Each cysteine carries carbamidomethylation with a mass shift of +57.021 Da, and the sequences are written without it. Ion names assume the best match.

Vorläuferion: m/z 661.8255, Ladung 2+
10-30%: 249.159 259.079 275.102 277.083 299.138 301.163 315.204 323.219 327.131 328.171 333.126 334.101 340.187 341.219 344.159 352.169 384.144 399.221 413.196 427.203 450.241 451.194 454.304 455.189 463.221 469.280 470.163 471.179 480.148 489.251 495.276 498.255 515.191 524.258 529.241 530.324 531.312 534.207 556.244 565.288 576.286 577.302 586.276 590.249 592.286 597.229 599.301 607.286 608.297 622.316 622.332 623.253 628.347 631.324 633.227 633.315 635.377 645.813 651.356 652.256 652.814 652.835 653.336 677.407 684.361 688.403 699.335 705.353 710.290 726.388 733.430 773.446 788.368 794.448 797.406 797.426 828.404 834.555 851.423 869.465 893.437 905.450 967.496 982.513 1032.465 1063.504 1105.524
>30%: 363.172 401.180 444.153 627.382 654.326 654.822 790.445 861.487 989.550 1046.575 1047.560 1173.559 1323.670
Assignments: y4 at 530.324 | y5 at 627.382 | y6 at 790.445 | y7 at 861.487 | y8 at 989.550 | y8++ at 495.276 | y9 at 1046.575 | b2 at 277.083 | b3 at 334.101 | b2-H2O at 259.079 | b4-H2O at 444.153 | b5-H2O at 515.191 | p-H2O++ at 652.814 | internal PEL at 340.187
Candidate sequences:
1) EM(+15.99)GQAYPELIR: near certain, 99%
Mods: oxidation on M2
Calculated mass: 1321.6336 Da
Precursor error: +2.1 ppm
Backbone bonds with an ion: 6 of 10
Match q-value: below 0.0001
From protein: Alanine--tRNA ligase (alaS, Q57CU0)
Order taken from the database: E1-M2, E8-R11

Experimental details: Species of origin: Brucella abortus. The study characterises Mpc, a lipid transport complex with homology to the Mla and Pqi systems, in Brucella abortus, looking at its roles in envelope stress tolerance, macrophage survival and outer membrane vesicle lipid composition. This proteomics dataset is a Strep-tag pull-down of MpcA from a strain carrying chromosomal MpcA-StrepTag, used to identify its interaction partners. Cells lysed with DDM buffer and sonicated; avidin blocking; MpcA-StrepTag affinity purification on MagStrep XT beads; FASP tryptic digestion; LC-MS/MS on a timsTOF Pro. Recorded for this sample: material: cell lysate; extract: Strep-tag affinity pull-down of MpcA (MagStrep XT beads). Peptides were produced with trypsin as the protease. Measurements were performed with timsTOF Pro as the instrument.